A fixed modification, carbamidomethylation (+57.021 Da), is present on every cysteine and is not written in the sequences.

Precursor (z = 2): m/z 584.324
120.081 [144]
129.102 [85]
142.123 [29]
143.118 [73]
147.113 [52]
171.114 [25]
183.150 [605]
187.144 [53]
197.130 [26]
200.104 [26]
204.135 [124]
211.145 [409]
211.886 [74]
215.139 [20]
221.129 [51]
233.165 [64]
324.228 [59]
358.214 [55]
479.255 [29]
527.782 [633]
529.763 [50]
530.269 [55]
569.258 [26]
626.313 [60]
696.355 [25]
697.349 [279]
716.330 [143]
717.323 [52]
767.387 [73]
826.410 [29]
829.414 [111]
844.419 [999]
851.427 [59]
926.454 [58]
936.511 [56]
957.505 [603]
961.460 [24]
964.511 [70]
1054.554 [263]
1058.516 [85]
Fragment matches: 147.113: y1 +K, 204.135: y2 +G, 626.313: y6, 697.349: y7 +A, 844.419: y8 +F, 957.505: y9 +I, 479.255: y9(2+), 1054.554: y10 +P, 527.782: y10(2+), 211.145: b2 +LP, 324.228: b3 +I, 964.511: b9, 129.102: y1-H2O, 826.410: y8-H2O, 183.150: a2, 143.118: int VA-CO, 171.114: int VA, 358.214: int PIF, 120.081: imm(F)
Potential peptides:
- LPIFATVAEGK, carrying a sodium ion in place of a proton (+21.982 Da) at an undetermined site (probable)
Protein: Succinate--CoA ligase [ADP-forming] subunit alpha (sucD, Q57AX3); Protein positions: 57-67; Species: Brucella abortus

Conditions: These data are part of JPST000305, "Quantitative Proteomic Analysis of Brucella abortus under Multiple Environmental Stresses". Sample species: Brucella abortus. Brucella abortus was exposed for 3 h to seven single stresses (serum, nutrient starvation, acid/heat/salt/osmotic, peroxide/nitric oxide, oxygen deficiency, iron limitation, polymyxin B) and a combined multi-stress, then compared with a control grown in tryptic soy broth. Label-free proteomics quantified the proteome changes, with two biological and two technical replicates per condition. Conditions of this sample: strain: 104-M; material: cells. The digest was prepared with trypsin. The instrument in this experiment was Q Exactive.